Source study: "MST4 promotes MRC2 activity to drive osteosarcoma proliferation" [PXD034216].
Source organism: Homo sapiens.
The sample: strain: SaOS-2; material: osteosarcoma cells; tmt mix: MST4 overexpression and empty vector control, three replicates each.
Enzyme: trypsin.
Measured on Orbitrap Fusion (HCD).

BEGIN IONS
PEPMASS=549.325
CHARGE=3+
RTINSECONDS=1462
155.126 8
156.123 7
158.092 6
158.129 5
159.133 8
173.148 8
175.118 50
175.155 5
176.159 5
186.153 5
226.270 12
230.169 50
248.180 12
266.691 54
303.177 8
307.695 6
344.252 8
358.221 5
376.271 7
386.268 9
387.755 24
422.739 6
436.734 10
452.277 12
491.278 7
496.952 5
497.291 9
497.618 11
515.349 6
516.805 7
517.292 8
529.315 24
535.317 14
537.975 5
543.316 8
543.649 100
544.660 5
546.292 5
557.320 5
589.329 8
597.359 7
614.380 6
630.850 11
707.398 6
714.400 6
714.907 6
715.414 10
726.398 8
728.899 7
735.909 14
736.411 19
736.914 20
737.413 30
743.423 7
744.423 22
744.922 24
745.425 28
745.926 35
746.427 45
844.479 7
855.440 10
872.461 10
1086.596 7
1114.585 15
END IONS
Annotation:
175.12  y(1)
266.69  y(2)++
387.76  y(4)++
452.28  y(5)++
516.81  y(6)++
630.85  y(8)++
386.27  b(1)
614.38  b(3)
307.70  b(3)++
743.42  b(4)
872.46  b(5)
436.73  b(5)++
1114.59  b(7)
158.09  y(1)-NH3
515.35  y(2)-NH3
597.36  b(3)-NH3
726.40  b(4)-NH3
855.44  b(5)-NH3
1086.60  a(7)
543.32  prec-H2O+++
543.65  prec-NH3+++
230.17  cleaved tag
Rank 1: [TMT6plex]-RVEEELEK[TMT6plex]R - 98%
Modifications: a TMT 6/10/11-plex tag on the N-terminus and a TMT 6/10/11-plex tag on K8
Formula: C65[13C]8H126N18[15N]2O22
Monoisotopic mass: 1644.9565 Da
Cleavages seen: 6 of 8
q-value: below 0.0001
Protein's organism: Homo sapiens
Precursor neutral mass: 1644.953 Da